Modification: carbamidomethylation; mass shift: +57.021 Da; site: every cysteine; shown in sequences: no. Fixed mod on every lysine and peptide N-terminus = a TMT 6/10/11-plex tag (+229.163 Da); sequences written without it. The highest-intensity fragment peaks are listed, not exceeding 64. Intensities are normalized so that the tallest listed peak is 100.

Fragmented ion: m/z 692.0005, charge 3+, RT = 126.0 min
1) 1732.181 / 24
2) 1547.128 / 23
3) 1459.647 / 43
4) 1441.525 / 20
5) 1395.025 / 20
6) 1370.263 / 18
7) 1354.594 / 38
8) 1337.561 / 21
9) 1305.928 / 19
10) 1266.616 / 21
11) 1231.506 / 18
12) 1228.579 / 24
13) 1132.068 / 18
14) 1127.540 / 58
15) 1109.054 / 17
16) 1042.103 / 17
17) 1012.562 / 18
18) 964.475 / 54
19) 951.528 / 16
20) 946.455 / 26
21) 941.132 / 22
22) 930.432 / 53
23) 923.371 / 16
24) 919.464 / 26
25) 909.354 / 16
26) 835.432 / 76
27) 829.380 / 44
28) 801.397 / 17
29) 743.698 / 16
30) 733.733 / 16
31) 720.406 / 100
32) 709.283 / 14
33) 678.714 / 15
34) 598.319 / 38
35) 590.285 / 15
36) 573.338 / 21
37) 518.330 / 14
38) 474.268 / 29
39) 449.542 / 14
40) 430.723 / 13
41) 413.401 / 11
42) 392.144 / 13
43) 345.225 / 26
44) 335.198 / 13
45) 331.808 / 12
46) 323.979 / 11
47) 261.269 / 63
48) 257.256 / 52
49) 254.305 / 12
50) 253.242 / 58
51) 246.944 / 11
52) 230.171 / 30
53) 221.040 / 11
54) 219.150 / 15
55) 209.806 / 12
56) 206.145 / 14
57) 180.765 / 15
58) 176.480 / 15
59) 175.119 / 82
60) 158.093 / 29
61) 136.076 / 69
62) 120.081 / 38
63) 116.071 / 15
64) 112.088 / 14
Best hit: NRDCATYEDFVEGLR 99%
PTMs: only the fixed ones
Chemical formula: C85[13C]4H137N24[15N]O30S
Calculated mass: 2072.9788 Da
Mass error: +0.4 ppm
Matched intensity: 52%
Organism: Mytilus galloprovincialis
Ion assignments: 112.088 R-NH3 immonium | 120.081 F immonium | 136.076 Y immonium | 158.093 y1-NH3 | 175.119 y1 | 230.171 intact tag | 345.225 y3 | 392.144 int(EDF) | 474.268 y4 | 573.338 y5 | 598.319 b3-NH3 | 720.406 y6 | 829.380 b5-NH3 | 835.432 y7 | 930.432 b6-NH3 | 964.475 y8 | 1127.540 y9 | 1228.579 y10 | 1337.561 b9-NH3 | 1354.594 b9 | 1459.647 y12

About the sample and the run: Species: Mytilus galloprovincialis. Gill proteins extracted in urea/thiourea/CHAPS, pooled (4 gills), acetone-precipitated, reduced, alkylated, trypsin-digested, TMT6plex-labelled, high-pH reversed-phase fractionated (8 fractions); nanoLC-MS/MS on an LTQ Orbitrap Elite. Sample conditions: run type: fraction series; material: gills; mixed conditions: control, solvent control (acetone) and TDCPP 10 µg/L at 7 and 28 days; extract: high pH reversed-phase peptide fraction; fraction: fraction 2. Cleavage enzyme: trypsin. Data were collected on LTQ Orbitrap Elite.